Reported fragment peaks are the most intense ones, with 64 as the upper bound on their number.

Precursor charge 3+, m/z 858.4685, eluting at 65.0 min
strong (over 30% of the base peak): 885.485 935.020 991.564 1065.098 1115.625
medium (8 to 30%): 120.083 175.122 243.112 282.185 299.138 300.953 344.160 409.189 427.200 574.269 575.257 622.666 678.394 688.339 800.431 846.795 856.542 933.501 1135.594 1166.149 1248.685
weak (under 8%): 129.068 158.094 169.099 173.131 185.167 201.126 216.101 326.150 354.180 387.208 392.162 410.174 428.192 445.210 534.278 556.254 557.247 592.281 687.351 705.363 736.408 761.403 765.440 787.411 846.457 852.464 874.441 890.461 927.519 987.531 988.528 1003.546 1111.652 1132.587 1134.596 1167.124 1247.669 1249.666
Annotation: Imm-F 120.083, b2 129.068, y1-NH3 158.094, y1 175.122, int NT 216.101, b3 243.112, b4-H2O 326.150, b4 344.160, b5-H2O 427.200, b5 445.210, b6-H2O 574.269, b6-NH3 575.257, b6 592.281, y11^2 678.394, b7-H2O 687.351, b7-NH3 688.339, b7 705.363, b8-NH3 787.411, y13^2 800.431, precursor-H2O^3 852.464, y7 856.542, y15^2 885.485, y16^2 935.020, y17^2 991.564, y18^2 1065.098, y19^2 1115.625, b21-H2O^2 1134.596, y20^2 1166.149
Proposed peptide: AGNTTFIVGIEDERVDEVLNLIR (very strong, 99%)
Backbone bonds with an ion: 11 of 22 | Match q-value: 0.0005 | Source protein: Cyclic-di-AMP receptor (CKN69_07375, A0A4R9CJ64) | Protein positions: 39-61 | Measured neutral mass: 2572.384 Da | Residues whose order the peaks leave open: A1-G2, G9-I10, E11-D12, E13-D16, E17-I22
Probably co-isolated: KDTVLEQLLAQGFEIEQVQQMK, charge 3, m/z 859.13; its peaks: y4 534.278, y6 761.403, b10 1111.652, y9 1132.587

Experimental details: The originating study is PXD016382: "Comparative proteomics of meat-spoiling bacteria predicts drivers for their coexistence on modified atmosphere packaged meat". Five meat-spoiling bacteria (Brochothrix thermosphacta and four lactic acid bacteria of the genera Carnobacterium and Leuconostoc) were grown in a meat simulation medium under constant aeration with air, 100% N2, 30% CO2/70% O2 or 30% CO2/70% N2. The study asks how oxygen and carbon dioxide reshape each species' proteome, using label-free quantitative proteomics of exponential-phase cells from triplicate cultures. Sample details: material: bacterial cells; medium: meat simulation medium; time: exponential growth phase. Enzyme: trypsin. Run on Q Exactive HF-X, fragmented with HCD.